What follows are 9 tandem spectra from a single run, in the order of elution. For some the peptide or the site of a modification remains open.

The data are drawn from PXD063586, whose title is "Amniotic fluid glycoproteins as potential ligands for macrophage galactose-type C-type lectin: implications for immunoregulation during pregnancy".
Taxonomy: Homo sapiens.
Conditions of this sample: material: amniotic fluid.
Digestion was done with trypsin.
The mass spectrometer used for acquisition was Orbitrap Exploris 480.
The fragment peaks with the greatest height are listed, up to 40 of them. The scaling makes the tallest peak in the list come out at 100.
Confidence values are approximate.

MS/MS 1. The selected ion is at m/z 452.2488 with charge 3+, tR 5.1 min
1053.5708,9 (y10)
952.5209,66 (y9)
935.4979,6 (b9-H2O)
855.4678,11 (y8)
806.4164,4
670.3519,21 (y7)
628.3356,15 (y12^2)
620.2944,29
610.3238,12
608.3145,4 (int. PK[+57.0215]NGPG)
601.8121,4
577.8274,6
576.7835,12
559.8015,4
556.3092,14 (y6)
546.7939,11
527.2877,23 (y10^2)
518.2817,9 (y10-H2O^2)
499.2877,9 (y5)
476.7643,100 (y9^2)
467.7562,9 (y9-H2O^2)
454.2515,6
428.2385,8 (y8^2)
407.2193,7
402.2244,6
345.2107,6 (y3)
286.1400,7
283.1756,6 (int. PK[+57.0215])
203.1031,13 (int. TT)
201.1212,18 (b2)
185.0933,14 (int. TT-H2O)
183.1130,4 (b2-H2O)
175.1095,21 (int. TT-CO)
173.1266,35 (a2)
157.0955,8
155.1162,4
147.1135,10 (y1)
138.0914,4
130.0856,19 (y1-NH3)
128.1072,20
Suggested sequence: VTTTPK[+57.0215]NGPGPTK 90%
Mods: carbamidomethylation on K6; Mass error: -0.5 ppm; From protein: Fibronectin (FN1, P02751); Species: Homo sapiens

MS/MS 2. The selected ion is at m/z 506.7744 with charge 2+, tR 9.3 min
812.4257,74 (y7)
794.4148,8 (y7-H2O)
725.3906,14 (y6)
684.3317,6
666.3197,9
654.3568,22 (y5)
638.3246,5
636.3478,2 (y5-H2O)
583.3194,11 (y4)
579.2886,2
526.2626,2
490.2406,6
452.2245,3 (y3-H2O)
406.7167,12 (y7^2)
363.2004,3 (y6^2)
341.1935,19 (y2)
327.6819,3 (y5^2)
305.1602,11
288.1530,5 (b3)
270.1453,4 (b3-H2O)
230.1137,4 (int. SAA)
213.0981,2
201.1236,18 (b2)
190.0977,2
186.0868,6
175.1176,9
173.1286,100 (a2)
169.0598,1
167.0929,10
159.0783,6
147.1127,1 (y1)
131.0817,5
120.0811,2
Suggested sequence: SISAALEH[+57.0215]K 75%

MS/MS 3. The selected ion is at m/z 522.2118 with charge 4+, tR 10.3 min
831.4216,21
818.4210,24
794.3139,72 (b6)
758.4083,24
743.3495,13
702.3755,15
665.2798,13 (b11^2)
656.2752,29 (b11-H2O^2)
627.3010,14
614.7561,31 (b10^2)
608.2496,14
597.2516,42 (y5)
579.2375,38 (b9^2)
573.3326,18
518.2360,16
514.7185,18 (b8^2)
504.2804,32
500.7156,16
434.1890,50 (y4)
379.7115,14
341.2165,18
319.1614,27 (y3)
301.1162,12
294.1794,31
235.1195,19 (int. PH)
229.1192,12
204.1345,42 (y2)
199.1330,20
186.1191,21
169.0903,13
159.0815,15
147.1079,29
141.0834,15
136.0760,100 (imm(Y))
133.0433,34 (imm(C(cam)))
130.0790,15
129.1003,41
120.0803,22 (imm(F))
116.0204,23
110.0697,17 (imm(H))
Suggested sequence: [+57.0215]-GEFKC[+57.0215]DPHEATC[+57.0215]YDDGK 35% / GEFK[+57.0215]C[+57.0215]DPHEATC[+57.0215]YDDGK 25% / GE[+57.0215]FKC[+57.0215]DPHEATC[+57.0215]YDDGK 5%

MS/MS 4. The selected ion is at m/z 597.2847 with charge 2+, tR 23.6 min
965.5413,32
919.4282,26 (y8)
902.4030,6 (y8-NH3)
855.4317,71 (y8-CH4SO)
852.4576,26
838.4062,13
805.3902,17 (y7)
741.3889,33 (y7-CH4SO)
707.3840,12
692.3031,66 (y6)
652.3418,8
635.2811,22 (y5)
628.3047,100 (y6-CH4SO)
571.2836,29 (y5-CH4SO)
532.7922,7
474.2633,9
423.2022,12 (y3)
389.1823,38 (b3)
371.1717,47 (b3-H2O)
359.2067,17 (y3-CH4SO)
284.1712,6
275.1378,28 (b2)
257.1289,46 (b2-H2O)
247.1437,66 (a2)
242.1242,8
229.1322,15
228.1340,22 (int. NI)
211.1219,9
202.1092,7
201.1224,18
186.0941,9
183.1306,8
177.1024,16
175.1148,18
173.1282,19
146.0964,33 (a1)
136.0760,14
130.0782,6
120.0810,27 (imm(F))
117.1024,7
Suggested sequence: [+26.0157]-FTNIGPDTM[+15.9949]R 90%
Mods: an acetaldehyde adduct on the N-terminus and oxidation on M9; Mass error: +0.2 ppm; From protein: Fibronectin (FN1, P02751); Species: Homo sapiens

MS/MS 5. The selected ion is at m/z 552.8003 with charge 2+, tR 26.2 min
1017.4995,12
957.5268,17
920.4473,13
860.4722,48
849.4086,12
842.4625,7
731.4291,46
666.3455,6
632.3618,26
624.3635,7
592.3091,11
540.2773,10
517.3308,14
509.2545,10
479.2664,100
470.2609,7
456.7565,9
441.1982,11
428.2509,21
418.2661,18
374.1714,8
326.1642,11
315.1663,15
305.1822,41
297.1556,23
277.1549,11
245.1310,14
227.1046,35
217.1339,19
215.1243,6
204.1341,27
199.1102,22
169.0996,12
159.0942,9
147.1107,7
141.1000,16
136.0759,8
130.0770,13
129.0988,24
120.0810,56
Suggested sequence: no reliable match

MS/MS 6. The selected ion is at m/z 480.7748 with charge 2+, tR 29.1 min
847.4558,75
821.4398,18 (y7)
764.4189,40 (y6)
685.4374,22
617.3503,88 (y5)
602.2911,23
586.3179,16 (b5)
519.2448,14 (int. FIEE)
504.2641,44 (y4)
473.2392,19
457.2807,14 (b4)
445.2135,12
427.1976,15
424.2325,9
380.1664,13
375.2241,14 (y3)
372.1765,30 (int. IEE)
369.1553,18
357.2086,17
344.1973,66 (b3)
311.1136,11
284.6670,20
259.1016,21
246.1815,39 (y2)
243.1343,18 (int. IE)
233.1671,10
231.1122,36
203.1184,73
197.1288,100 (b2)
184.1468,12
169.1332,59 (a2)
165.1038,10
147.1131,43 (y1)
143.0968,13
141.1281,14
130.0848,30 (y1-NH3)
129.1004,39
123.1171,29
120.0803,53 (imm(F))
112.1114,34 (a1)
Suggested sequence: [+26.0157]-IGFIEEVK 85%
Mods: an acetaldehyde adduct on the N-terminus; Mass error: +2.4 ppm; From protein: Serpin B12 (SERPINB12, Q96P63); Species: Homo sapiens

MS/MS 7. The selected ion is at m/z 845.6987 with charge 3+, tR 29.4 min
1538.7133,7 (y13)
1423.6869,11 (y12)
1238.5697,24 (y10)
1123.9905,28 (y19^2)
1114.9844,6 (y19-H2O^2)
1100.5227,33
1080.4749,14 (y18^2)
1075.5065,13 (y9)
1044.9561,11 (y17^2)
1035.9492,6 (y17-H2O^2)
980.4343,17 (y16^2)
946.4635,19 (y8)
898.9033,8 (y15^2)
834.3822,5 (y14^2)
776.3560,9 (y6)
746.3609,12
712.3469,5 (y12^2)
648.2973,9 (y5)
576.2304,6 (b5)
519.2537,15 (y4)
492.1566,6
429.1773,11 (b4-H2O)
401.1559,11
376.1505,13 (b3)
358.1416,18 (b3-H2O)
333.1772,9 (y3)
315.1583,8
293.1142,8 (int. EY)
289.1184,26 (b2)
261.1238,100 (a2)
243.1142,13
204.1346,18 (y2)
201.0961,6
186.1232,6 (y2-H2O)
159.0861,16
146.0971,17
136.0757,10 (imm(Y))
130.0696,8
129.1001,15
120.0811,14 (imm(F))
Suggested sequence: [+26.0157]-DFSAEYEEDGKYEGLQEWEGK 85%
Mods: an acetaldehyde adduct on the N-terminus; Mass error: -0.7 ppm; From protein: Apolipoprotein B-100 (APOB, P04114); Species: Homo sapiens

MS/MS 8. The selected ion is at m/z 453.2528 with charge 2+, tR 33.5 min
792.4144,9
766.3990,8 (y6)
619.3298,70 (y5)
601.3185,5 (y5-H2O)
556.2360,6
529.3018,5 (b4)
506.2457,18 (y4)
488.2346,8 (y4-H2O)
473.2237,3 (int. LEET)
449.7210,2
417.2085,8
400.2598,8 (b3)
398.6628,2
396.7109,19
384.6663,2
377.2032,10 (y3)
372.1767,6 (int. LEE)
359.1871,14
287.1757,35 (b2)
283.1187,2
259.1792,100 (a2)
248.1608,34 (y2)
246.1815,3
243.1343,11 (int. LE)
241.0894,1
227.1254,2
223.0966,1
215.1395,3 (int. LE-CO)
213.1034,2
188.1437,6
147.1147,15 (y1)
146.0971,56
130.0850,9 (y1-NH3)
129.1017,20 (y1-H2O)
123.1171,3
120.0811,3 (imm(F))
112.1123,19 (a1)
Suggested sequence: [+26.0157]-LFLEETK 80%

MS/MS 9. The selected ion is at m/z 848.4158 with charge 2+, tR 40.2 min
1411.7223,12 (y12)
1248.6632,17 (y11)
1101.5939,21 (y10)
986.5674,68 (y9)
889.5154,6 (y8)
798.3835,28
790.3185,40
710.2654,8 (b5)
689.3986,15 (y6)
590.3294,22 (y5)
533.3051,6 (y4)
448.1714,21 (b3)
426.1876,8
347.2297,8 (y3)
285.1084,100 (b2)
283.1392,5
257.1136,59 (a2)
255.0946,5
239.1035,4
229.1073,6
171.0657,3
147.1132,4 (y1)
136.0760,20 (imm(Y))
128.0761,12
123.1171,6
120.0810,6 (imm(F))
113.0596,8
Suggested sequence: [+26.0157]-EEYFDPSIVGWTVK 90%
Mods: an acetaldehyde adduct on the N-terminus; Mass error: -1.3 ppm; From protein: Apolipoprotein B-100 (APOB, P04114); Species: Homo sapiens